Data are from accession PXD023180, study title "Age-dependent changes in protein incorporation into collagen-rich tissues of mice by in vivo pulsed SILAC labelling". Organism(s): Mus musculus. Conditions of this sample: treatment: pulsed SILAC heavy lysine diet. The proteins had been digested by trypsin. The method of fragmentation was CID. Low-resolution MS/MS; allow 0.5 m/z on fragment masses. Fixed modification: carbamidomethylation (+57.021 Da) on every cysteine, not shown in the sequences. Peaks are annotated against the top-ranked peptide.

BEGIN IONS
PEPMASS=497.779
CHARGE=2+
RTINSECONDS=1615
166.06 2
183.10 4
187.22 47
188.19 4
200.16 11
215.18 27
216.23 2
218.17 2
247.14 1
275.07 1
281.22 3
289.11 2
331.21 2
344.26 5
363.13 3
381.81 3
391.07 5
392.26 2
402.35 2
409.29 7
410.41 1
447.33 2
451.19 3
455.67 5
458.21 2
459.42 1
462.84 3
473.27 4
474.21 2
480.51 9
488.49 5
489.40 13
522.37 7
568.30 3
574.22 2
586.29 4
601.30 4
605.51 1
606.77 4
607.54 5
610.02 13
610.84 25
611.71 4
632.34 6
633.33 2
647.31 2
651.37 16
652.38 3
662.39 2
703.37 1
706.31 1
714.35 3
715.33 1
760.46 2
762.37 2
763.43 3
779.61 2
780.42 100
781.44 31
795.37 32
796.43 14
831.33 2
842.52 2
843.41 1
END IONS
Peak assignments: 187.22 a2, 215.18 b2, 281.22 y2, 344.26 b3, 409.29 y3, 410.41 y3 isotope, 447.33 y7^2+, 473.27 b4, 522.37 y4, 568.30 b5-H2O, 586.29 b5, 651.37 y5, 652.38 y5 isotope, 714.35 b6, 715.33 b6 isotope, 763.43 y6-NH3, 780.42 y6, 781.44 y6 isotope, 842.52 b7, 843.41 b7 isotope
Top hit: TIEELQQK(+6.02) (99%)
Theoretical neutral mass: 993.5438 Da; Share of listed intensity explained: 56%; Bond coverage: 7 of 7; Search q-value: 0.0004; Observed mass: 993.543 Da; Residues the ladder does not order: none